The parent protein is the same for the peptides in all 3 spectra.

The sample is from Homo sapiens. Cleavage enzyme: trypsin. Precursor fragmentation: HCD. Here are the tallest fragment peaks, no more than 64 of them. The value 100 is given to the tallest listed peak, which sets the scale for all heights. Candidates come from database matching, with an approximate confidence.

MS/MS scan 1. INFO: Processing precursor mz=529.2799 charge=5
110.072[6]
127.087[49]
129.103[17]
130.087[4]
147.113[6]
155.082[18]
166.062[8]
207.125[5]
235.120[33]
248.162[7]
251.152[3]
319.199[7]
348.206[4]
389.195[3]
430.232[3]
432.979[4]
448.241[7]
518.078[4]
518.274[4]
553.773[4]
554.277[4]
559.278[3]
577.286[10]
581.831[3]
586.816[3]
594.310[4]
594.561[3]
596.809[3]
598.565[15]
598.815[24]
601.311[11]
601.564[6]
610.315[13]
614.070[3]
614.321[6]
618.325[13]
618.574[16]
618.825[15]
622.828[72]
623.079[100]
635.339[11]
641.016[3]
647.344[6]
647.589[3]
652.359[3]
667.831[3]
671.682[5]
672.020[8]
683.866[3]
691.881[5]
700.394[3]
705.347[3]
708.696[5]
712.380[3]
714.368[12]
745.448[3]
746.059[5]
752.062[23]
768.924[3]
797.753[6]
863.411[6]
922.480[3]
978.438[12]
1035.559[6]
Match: GPPHLQIRPPSQDLKDGTQEEATK
Confidence: 99%
Other possibilities: none in contention
Peak assignments:
Imm-H: 110.07
a(2): 127.09
y(1)-H2O: 129.10
y(1)-NH3: 130.09
y(1): 147.11
b(2): 155.08
y(2): 248.16
y(3): 319.20
internal PHL: 348.21
b(4): 389.20
y(4)-H2O: 430.23
y(4): 448.24
y(10)++: 553.77
y(10)++ 13C: 554.28
y(5)-H2O: 559.28
y(5): 577.29
b(11)-H2O++: 581.83
y(11)-H2O++: 601.31
y(11)++: 610.32
y(12)++: 667.83
y(18)+++: 671.68
y(18)+++ 13C: 672.02
y(6): 705.35
b(13)++: 712.38
y(19)+++: 714.37
internal PHLQIR: 745.45
y(20)+++: 752.06
b(14)++: 768.92
y(21)+++: 797.75
y(8): 863.41
y(9): 978.44

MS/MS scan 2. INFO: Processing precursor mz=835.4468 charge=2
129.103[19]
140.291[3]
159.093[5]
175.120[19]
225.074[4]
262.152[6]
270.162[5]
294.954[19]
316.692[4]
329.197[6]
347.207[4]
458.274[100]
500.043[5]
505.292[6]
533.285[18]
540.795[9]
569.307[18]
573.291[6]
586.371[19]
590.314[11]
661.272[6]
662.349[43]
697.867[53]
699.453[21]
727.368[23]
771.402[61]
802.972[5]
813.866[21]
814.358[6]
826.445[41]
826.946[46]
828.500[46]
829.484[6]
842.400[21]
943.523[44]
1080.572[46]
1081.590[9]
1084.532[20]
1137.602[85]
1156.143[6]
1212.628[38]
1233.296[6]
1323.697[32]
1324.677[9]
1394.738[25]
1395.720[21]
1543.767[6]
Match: KFAWGHDELKPVSR
Confidence: 99%
Other possibilities: none in contention
Peak assignments:
Imm-W: 159.09
y(1): 175.12
y(2): 262.15
b(3)-H2O: 329.20
b(3): 347.21
y(4): 458.27
a(4): 505.29
b(4): 533.29
y(9)++: 540.80
y(10)++: 569.31
b(5)-NH3: 573.29
y(5): 586.37
b(5): 590.31
y(11)++: 662.35
y(12)++: 697.87
y(6): 699.45
b(6): 727.37
y(13)++: 771.40
p-H2O++: 826.45
p-NH3++: 826.95
y(7): 828.50
b(7): 842.40
y(8): 943.52
y(9): 1080.57
b(9): 1084.53
y(10): 1137.60
b(10): 1212.63
y(11): 1323.70
y(12): 1394.74

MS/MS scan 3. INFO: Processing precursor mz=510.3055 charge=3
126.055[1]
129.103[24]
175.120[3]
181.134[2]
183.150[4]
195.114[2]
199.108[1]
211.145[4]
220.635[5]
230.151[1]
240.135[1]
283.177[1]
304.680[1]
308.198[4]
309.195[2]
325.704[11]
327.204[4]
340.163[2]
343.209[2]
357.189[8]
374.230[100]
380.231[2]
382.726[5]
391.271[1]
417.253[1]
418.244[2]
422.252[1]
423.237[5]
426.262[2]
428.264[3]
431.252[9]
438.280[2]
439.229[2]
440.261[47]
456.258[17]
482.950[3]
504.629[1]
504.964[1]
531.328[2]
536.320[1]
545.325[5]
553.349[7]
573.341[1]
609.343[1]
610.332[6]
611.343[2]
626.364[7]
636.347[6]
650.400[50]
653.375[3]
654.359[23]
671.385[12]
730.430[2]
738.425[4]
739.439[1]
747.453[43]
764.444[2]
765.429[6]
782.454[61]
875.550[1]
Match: RAEVPTKPPLPPAR
Confidence: 99%
Other possibilities: none in contention
Peak assignments:
y(1): 175.12
internal PL-CO: 183.15
internal PP: 195.11
internal PT: 199.11
internal PL: 211.15
y(4)++: 220.64
internal TK: 230.15
internal PPL: 308.20
internal PTK-H2O: 309.20
y(6)++: 325.70
internal PTK: 327.20
b(3)-NH3: 340.16
y(3): 343.21
b(3): 357.19
y(7)++: 374.23
b(7)-H2O++: 382.73
y(4)-H2O: 422.25
y(4)-NH3: 423.24
a(4): 428.26
b(8)-H2O++: 431.25
y(8)++: 438.28
b(4)-NH3: 439.23
y(4): 440.26
b(4): 456.26
p-NH3+++: 504.63
p-NH3+++ 13C: 504.96
y(5)-NH3: 536.32
b(10)++: 545.33
y(5): 553.35
internal PPLPPA: 573.34
a(6): 626.36
b(6)-H2O: 636.35
y(6): 650.40
b(6): 654.36
y(7)-NH3: 730.43
y(7): 747.45
b(7)-H2O: 764.44
b(7)-NH3: 765.43
b(7): 782.45
y(8): 875.55

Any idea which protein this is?
Endoplasmic reticulum mannosyl-oligosaccharide 1,2-alpha-mannosidase (MAN1B1, Q9UKM7).

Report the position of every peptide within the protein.
GPPHLQIRPPSQDLKDGTQEEATK (164-187), RAEVPTKPPLPPAR (225-238), KFAWGHDELKPVSR (266-279).

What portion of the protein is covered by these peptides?
52 of the 699 residues, or 7%.